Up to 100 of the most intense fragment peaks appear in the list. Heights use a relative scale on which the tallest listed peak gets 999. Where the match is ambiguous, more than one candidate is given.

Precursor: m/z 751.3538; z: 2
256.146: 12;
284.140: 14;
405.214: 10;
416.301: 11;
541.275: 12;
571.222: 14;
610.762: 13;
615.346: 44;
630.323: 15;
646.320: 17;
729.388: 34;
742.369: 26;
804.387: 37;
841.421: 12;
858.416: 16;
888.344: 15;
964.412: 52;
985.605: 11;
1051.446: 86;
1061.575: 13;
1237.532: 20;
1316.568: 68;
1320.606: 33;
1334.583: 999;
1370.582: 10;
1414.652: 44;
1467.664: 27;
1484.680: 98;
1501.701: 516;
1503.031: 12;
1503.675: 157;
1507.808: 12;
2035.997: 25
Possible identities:
#1 SPD(-18.01)FTNENPLETR 0.25
#2 SPDFT(-18.01)NENPLETR 0.10
Peak identities, taking the likeliest candidate: y(3) 405.214, y(5) 615.346, y(6) 729.388, y(7)-NH3 841.421, y(7) 858.416, y(12) 1414.652

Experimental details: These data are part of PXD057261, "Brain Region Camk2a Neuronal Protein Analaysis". The sample originates from Mus musculus. Sample details: extract: BONCAT-labelled protein enrichment (DBCO beads). The digest was prepared with trypsin. Spectrometer: timsTOF Pro.